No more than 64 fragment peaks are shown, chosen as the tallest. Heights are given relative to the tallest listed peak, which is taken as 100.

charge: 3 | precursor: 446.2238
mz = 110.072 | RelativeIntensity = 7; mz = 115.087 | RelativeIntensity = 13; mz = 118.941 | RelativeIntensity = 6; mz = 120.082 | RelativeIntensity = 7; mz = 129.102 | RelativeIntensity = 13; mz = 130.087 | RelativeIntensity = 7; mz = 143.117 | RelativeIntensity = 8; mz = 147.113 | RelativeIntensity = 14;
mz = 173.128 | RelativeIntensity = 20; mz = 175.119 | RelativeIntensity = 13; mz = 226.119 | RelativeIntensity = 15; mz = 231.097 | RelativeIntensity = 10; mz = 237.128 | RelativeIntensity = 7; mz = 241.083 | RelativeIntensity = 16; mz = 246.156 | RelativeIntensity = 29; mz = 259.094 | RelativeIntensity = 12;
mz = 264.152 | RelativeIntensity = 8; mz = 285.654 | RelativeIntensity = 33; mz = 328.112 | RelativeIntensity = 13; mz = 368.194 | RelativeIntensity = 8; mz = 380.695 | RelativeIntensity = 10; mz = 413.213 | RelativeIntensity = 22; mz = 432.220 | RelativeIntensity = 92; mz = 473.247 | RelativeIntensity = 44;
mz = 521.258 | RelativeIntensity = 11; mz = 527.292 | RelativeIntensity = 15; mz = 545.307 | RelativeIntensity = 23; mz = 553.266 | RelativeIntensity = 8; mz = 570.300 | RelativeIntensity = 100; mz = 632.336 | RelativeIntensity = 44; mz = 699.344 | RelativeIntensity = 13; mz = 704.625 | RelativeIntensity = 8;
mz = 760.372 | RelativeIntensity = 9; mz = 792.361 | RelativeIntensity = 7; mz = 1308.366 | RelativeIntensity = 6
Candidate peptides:
1) LQGGGPQEPPNSR | probable
PTMs: none | Share of listed intensity explained: 34% | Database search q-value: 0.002 | Protein: Kinesin light chain (Klc2, Q91YS4) | Protein's organism: Mus musculus | Neutral mass: 1335.650 Da | Order not shown by the fragments: L1-G5, P6-Q7, P10-S12
Fragment assignments:
175.119 y1
473.247 y4
237.128 y4++
570.300 y5
285.654 y5++
699.344 y6
413.213 b5

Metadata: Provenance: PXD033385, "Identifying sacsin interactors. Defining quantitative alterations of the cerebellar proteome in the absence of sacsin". Species in the dataset: Homo sapiens and Mus musculus. The digestion used trypsin. Fragmentation method: HCD.